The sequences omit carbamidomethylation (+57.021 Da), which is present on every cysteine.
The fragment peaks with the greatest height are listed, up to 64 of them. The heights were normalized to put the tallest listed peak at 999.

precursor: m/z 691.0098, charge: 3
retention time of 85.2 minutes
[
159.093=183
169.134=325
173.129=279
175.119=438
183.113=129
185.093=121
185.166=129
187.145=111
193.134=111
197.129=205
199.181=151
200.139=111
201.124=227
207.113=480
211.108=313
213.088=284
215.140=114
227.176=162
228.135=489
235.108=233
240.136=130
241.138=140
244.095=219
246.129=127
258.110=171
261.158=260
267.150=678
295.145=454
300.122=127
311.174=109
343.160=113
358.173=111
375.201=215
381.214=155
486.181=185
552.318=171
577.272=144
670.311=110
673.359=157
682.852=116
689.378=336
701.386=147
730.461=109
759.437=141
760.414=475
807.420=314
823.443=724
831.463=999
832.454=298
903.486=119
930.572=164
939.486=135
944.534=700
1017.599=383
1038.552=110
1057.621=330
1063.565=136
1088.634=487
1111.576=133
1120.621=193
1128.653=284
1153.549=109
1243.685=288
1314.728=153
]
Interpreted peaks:
175.119	y1+
552.318	y4+
689.378	y5+
760.414	y6+
831.463	y7+
944.534	y8+
1057.621	y9+
1128.653	y10+
1243.685	y11+
1314.728	y12+
701.386	y13++
807.420	y15++
228.135	b2+
343.160	b3+
211.108	b2-NH3+
200.139	a2+
258.110	int. ADA
300.122	int. PDS
ID: VQDDPDSADALLAAHTLYR (very high)
Modifications: none
Molecular formula: C89H139N25O32
Calculated monoisotopic mass: 2070.0018 Da
Error: +2.8 ppm
Share of listed intensity explained: 38%
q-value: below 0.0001
Species: Bombyx mori
Neutral mass: 2070.008 Da

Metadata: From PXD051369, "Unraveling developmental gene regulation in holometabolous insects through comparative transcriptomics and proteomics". The biological source of the sample is Bombyx mori. Conditions of this sample: material: whole animal; time: pupa, day 3 post-pupation; stage: pupa. Protease for the digest: trypsin. Fragmentation by HCD; spectra measured on Orbitrap Exploris 480.